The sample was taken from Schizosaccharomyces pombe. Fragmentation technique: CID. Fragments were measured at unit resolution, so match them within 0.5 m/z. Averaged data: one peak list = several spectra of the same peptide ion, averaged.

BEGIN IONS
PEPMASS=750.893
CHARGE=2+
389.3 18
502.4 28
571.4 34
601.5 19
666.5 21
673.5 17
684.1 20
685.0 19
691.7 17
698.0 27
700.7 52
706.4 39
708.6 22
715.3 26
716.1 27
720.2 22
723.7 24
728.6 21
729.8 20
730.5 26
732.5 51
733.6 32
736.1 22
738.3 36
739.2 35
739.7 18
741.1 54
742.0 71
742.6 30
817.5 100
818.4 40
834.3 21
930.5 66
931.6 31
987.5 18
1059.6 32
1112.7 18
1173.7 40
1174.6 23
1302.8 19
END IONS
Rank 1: TPENEISEVLLEK [almost certain]
Mods: none | Theoretical neutral mass: 1499.7719 Da | Intensity explained: 49% | Bond coverage: 10 of 12 | Protein's organism: Schizosaccharomyces pombe
Ion assignments:
  389.3 y3
  502.4 y4
  571.4 b5
  601.5 y5
  700.7 y12^2
  730.5 y6
  742.0 precursor-H2O^2
  817.5 y7
  818.4 y7 isotope
  930.5 y8
  931.6 y8 isotope
  1059.6 y9
  1112.7 b10
  1173.7 y10
  1174.6 y10 isotope
  1302.8 y11